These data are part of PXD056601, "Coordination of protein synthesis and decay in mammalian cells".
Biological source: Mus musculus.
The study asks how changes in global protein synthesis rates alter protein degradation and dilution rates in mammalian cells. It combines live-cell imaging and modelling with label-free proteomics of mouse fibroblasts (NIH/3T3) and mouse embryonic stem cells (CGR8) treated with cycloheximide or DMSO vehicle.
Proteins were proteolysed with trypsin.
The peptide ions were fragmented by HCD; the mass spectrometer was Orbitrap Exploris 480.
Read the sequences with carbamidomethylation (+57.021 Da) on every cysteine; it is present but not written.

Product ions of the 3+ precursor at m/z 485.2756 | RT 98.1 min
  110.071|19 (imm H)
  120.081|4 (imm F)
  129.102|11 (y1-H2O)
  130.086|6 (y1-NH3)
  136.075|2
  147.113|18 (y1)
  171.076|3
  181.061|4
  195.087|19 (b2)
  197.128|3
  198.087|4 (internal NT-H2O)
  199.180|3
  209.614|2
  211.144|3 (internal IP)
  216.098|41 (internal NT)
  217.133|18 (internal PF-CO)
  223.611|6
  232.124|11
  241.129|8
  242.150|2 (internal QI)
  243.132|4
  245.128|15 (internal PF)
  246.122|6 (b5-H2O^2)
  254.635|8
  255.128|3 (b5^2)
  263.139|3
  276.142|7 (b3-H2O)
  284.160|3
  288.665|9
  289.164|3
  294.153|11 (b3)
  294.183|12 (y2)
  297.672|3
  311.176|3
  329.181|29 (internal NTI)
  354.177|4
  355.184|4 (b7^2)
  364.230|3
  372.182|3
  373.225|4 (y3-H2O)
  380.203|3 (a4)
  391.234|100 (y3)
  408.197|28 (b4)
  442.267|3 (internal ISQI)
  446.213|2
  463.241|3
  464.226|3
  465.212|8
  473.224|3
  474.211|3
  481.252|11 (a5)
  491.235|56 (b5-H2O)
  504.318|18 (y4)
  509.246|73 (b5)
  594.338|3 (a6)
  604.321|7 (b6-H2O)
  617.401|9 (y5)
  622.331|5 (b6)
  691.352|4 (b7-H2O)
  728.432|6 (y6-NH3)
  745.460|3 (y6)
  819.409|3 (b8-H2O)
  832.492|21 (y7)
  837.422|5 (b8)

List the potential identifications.
1. HGVNTISQIIPFK (0.99)

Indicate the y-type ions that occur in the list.
y1, y2, y3, y4, y5, y6 and y7.

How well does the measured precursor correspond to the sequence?
The theoretical value, m/z 485.2769, yields a relative error of -2.7 ppm.